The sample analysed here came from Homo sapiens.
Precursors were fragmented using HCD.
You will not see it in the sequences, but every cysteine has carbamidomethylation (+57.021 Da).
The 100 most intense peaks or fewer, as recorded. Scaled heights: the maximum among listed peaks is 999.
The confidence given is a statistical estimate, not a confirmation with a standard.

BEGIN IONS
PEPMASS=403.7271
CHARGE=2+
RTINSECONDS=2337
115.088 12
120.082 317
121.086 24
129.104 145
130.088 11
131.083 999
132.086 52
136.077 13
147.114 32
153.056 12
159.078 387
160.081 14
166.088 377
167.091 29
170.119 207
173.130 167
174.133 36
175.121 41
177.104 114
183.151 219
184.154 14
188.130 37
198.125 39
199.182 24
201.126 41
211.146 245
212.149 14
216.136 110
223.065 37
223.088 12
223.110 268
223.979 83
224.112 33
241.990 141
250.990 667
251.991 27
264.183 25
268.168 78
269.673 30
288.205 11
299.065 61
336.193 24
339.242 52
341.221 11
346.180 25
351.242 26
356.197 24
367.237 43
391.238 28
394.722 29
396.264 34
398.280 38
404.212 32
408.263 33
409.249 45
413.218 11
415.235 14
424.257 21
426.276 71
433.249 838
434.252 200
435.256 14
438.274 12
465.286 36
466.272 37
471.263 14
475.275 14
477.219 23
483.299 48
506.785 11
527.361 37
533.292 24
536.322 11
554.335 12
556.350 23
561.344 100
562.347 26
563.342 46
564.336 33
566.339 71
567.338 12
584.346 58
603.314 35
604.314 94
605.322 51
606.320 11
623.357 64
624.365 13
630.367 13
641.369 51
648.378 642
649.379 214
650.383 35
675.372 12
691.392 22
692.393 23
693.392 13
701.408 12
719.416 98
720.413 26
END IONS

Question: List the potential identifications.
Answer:
  SASKPIGF: 0.99

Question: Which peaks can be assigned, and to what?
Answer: 120.082 = imm. F | 121.086 = imm. F M+1 | 131.083 = a2 | 132.086 = a2 M+1 | 159.078 = b2 | 160.081 = b2 M+1 | 166.088 = y1 | 167.091 = y1 M+1 | 183.151 = PI-CO internal | 184.154 = PI-CO internal M+1 | 198.125 = SK-H2O internal | 211.146 = PI internal | 212.149 = PI internal M+1 | 216.136 = SK internal | 223.110 = y2 | 224.112 = y2 M+1 | 268.168 = PIG internal | 336.193 = y3 | 339.242 = KPI internal | 356.197 = b4-H2O | 394.722 = prec-H2O(2+) | 396.264 = KPIG internal | 415.235 = y4-H2O | 426.276 = SKPI internal | 433.249 = y4 | 434.252 = y4 M+1 | 435.256 = y4 M+2 | 471.263 = b5 | 556.350 = a6 | 561.344 = y5 | 562.347 = y5 M+1 | 566.339 = b6-H2O | 567.338 = b6-H2O M+1 | 584.346 = b6 | 623.357 = b7-H2O | 624.365 = b7-H2O M+1 | 630.367 = y6-H2O | 641.369 = b7 | 648.378 = y6 | 649.379 = y6 M+1 | 650.383 = y6 M+2 | 701.408 = y7-H2O | 719.416 = y7 | 720.413 = y7 M+1

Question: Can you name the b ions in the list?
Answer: b2, b5, b6 and b7.

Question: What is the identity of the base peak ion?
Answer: m/z 131.083 is labelled a2, which refers to the first 2 residues (SA), charge 1+, minus CO.

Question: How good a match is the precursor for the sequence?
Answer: Using the theoretical m/z of 403.7240, one obtains an error of +7.7 ppm.

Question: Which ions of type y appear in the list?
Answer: y1, y2, y3, y4, y5, y6 and y7.